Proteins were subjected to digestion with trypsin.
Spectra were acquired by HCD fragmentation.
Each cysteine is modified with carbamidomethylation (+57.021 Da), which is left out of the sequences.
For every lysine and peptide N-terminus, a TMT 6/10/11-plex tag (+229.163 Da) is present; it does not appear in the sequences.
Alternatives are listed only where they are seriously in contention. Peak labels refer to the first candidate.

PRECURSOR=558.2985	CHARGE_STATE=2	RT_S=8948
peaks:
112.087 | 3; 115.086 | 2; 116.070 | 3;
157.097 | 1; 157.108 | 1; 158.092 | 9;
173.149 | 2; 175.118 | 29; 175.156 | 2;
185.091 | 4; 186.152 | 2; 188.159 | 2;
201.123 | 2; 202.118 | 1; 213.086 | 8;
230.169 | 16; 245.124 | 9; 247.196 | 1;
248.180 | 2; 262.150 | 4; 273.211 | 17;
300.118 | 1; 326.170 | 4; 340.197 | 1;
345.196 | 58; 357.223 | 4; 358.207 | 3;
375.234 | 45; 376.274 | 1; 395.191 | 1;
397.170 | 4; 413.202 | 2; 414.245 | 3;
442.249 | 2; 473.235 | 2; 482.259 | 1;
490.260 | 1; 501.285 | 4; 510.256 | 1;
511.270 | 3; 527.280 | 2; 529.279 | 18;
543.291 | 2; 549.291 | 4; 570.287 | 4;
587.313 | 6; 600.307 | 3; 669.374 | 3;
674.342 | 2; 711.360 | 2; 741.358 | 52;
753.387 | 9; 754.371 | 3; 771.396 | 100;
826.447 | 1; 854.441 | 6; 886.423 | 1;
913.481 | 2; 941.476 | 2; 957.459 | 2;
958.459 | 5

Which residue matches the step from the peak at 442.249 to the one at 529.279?
Here the gap is 87.030, a match for serine (S) with its residue mass of 87.032.

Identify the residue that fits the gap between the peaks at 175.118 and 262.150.
Spacing 87.032 -> serine (S), residue mass 87.032.

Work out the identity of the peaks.
* 175.118 = y1 +R
* 262.150 = y2 +S
* 375.234 = y3 +L
* 490.260 = y4 +D
* 587.313 = y5 +P
* 674.342 = y6 +S
* 771.396 = y7 +P
* 345.196 = b1 +D
* 442.249 = b2 +P
* 529.279 = b3 +S
* 741.358 = b5 +PD
* 854.441 = b6 +L
* 941.476 = b7 +S
* 157.108 = y1-18
* 158.092 = y1-17
* 245.124 = y2-17
* 357.223 = y3-18
* 358.207 = y3-17
* 473.235 = y4-17
* 570.287 = y5-17
* 753.387 = y7-18
* 754.371 = y7-17
* 511.270 = b3-18
* 501.285 = a3
* 826.447 = a6
* 913.481 = a7
* 549.291 = prec-18(2+)
* 157.097 = int. PS-28
* 185.091 = int. PS
* 201.123 = int. LS
* 213.086 = int. PD
* 300.118 = int. SPD
* 326.170 = int. PDL
* 397.170 = int. PSPD
* 413.202 = int. SPDL
* 510.256 = int. PSPDL
* 112.087 = immonium R-17
* 230.169 = tag ion

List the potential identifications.
#1 DPSPDLSR - 99%

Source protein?
Uncharacterized protein (CHLRE_13g562100v5, A0A2K3CZ02), residues 8 to 15.

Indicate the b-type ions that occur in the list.
b1, b2, b3, b5, b6 and b7.